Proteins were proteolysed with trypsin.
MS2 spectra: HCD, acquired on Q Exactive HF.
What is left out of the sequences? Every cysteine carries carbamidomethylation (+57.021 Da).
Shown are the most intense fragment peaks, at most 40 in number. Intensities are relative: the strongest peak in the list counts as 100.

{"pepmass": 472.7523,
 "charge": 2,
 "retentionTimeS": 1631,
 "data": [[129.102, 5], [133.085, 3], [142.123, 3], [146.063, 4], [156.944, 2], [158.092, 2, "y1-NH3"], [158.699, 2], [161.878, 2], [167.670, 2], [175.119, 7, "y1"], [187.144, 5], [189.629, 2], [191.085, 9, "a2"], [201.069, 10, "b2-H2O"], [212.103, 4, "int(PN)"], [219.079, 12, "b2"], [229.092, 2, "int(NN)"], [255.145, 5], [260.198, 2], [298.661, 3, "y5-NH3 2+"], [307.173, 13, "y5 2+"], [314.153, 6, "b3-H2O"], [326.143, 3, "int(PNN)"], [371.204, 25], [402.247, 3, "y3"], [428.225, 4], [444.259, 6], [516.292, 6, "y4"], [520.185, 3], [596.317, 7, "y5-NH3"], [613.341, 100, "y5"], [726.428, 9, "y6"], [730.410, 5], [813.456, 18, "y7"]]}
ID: MSIPNNLR (firm)
PTMs: none
Molecular formula: C39H69N13O12S
Intensity explained: 73%
Bond coverage: 6 of 7
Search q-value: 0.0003
Observed mass: 943.490 Da